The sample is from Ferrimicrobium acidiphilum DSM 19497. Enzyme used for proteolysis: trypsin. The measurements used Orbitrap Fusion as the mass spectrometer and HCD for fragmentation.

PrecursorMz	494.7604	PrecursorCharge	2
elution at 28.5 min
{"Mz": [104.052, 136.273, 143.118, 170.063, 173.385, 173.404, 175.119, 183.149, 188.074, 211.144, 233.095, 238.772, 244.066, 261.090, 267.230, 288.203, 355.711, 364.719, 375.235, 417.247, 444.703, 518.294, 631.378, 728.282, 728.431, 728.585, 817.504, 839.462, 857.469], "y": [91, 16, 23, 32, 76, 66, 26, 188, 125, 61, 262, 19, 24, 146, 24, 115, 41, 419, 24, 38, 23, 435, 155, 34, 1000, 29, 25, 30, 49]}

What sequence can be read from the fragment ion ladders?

Precursor record: m/z 494.7604 | charge 2+ | neutral mass 987.506 Da.

Reading from the C-terminal end, the y series starts at water plus a proton (19.018):
y1 175.119: +156.101 = R
y2 288.203: +113.084 = L/I
y3 417.247: +129.044 = E
y4 518.294: +101.047 = T
y5 631.378: +113.084 = L/I
y6 728.431: +97.053 = P
y7 857.469: +129.038 = E
Remainder from the last y ion to MH+: 131.04 = M

The peptide comes out as MEPITELR, calculated mass 987.506 Da. The ladders do not distinguish L from I.

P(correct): 0.99
Assigned peaks:
- 175.119: y1
- 288.203: y2
- 417.247: y3
- 518.294: y4
- 631.378: y5
- 728.431: y6
- 364.719: y6++
- 857.469: y7
- 261.090: b2
- 355.711: y6-H2O++
- 839.462: y7-H2O
- 233.095: a2
- 183.149: internal PI-CO
- 211.144: internal PI
- 104.052: imm(M)